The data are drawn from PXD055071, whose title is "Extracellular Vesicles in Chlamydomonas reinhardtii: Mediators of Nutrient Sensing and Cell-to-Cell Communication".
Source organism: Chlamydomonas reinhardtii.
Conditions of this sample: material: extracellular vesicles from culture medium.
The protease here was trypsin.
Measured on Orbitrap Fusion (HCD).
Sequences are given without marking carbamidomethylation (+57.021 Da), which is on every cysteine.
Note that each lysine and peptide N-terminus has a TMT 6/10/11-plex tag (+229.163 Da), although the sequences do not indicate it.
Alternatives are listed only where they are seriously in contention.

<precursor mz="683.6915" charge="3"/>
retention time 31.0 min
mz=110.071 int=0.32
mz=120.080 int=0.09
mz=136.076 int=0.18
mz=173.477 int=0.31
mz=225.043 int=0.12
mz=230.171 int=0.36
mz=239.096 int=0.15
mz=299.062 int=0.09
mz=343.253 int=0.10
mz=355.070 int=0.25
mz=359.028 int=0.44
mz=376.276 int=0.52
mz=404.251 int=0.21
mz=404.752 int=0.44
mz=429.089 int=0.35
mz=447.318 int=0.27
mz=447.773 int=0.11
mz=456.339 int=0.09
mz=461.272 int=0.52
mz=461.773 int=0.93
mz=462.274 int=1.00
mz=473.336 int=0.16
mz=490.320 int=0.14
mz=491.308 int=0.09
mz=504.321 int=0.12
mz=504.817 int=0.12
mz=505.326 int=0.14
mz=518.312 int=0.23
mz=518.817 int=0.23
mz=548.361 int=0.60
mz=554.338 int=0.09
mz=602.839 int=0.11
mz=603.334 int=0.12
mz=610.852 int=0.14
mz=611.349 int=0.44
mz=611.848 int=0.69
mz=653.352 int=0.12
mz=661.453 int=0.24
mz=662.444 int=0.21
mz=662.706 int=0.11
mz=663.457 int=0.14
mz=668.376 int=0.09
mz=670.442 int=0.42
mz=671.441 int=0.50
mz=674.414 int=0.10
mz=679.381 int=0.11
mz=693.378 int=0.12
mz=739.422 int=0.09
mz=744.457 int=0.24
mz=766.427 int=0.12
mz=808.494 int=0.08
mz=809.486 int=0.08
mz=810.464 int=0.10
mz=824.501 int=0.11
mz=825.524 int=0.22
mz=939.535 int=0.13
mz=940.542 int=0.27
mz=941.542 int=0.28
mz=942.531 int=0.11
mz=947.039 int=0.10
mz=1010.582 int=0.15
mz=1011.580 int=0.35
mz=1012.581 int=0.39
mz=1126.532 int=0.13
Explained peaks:
376.28	y1 +K
505.33	y2 +E
668.38	y3 +Y
739.42	y4 +A
810.46	y5 +A
462.27	y6++ +I
611.35	b3 +FAY
1126.53	b8
653.35	y10-H2O++
120.08	imm(F)
136.08	imm(Y)
230.17	tag ion
Likeliest peptide: FAYDVEGDIAAYEK (98%)
Formula: C89[13C]8H143N17[15N]2O29
Theoretical neutral mass: 2048.0508 Da
Mass error: +0.9 ppm
Protein match: Adenylosuccinate synthetase, chloroplastic (PURA, A8IW34)
Protein's organism: Chlamydomonas reinhardtii
Measured neutral mass: 2048.053 Da
Order taken from the database: F1-Y3, D4-D8